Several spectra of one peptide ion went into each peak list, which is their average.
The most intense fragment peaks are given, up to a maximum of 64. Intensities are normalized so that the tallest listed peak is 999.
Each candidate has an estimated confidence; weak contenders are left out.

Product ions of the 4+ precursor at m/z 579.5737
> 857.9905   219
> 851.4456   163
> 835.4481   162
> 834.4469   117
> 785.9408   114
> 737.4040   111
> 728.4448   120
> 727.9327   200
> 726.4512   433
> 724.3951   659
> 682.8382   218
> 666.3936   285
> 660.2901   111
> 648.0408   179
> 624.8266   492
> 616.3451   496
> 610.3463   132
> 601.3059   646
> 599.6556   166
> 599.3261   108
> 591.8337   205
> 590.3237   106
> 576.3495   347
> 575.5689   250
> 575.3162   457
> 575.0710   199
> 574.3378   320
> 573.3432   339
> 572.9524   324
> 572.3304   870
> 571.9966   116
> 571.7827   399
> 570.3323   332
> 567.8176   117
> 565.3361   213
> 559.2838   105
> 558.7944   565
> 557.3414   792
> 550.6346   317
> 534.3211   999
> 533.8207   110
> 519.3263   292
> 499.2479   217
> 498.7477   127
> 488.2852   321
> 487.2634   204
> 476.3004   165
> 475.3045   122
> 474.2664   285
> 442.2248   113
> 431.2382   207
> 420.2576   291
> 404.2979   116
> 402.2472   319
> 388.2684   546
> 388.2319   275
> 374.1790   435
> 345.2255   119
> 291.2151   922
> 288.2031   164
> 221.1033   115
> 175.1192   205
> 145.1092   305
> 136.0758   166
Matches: {"[iTRAQ4plex]-NDLNPYK[iTRAQ4plex]DK[iTRAQ4plex]EFVEK[iTRAQ4plex]": "very high"}
Modified residues: an iTRAQ 4-plex tag on the N-terminus, an iTRAQ 4-plex tag on K7, an iTRAQ 4-plex tag on K9 and an iTRAQ 4-plex tag on K14; Molecular formula: C94[13C]12H167N23[15N]4O30; Cleavages seen: 10 of 13; Residues the ladder does not order: N1-D2, P5-Y6, K9-E10
Marked peaks:
136.0758  Y immonium
145.1092  cleaved tag
291.2151  y1+
374.1790  b2+
388.2319  int K[iTRAQ4plex]D
402.2472  y2-H2O+
420.2576  y2+
487.2634  b3+
519.3263  y3+
534.3211  y6++
550.6346  b10+++
558.7944  b7-NH3++
572.3304  y10+++
575.0710  prec-H2O++++
575.3162  prec-NH3++++
575.5689  prec-NH3++++ iso1
591.8337  y7++
599.6556  b11+++
601.3059  b4+
610.3463  y11+++
624.8266  b8++
648.0408  y12+++
666.3936  y4+
727.9327  y8++
728.4448  y8++ iso1
857.9905  y10++

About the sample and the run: Sample from Plasmodium falciparum. Fragmented using HCD.